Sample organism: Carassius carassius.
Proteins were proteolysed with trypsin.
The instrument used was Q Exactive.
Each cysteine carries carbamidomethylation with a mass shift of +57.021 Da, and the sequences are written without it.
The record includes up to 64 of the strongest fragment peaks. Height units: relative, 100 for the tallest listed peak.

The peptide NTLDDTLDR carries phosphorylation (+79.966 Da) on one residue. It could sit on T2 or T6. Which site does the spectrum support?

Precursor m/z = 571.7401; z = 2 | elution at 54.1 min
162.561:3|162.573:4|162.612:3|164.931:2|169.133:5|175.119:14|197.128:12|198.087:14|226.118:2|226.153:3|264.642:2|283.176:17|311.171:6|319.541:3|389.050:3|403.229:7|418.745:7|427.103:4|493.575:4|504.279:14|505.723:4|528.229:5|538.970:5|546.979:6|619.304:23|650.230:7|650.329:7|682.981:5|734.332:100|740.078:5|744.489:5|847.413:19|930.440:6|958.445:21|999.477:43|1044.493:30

T2, not T6, is consistent with y(5) at 619.304, y(6) at 734.332 and y(7) at 847.413. The location is T2: NT[Phospho]LDDTLDR.

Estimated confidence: 99%
Peak assignments:
* 175.119 = y(1)
* 403.229 = y(3)
* 504.279 = y(4)
* 619.304 = y(5)
* 734.332 = y(6)
* 847.413 = y(7)
* 198.087 = b(2)-H3PO4
* 311.171 = b(3)-H3PO4